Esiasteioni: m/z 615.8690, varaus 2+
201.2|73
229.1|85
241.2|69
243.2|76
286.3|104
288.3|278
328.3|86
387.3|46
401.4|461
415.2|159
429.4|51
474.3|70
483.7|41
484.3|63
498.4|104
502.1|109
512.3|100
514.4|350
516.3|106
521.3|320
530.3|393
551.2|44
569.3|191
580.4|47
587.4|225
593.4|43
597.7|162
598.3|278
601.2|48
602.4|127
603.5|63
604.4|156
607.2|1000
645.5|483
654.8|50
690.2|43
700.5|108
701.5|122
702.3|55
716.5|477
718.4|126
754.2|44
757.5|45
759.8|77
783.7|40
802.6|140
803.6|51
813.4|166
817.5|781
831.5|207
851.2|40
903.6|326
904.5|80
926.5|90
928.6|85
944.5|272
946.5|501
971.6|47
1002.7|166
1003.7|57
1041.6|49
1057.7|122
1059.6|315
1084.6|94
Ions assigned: 607.2 (precursor-H2O^2+), 530.3 (b5), 903.6 (y8), 1002.7 (y9), 802.6 (y7), 602.4 (y5), 701.5 (y6), 502.1 (y9^2+), 512.3 (b5-H2O), 1084.6 (b10), 328.3 (b3), 229.1 (b2), 904.5 (y8 isotope), 243.2 (y2-NH3), 201.2 (a2), 474.3 (y4), 603.5 (y5 isotope), 1003.7 (y9 isotope), 429.4 (b4), 803.6 (y7 isotope), 971.6 (b9), 757.5 (b7)
First choice: DIVTTVQTLIK
Confidence: secure, 99%
Also possible: nothing close
Modifications: none | Chemical formula: C55H99N13O18 | Monoisotopic mass: 1229.7231 Da | Precursor mass error: +0.3 ppm | Bonds covered: 8 of 10 | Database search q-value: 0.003 | Measured neutral mass: 1229.723 Da | Order taken from the database: D1-I2, T8-L9

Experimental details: Species listed for the study: Bathymodiolus thermophilus and Bathymodiolus azoricus. The digestion used trypsin. Fragments were measured at unit resolution, so match them within 0.5 m/z.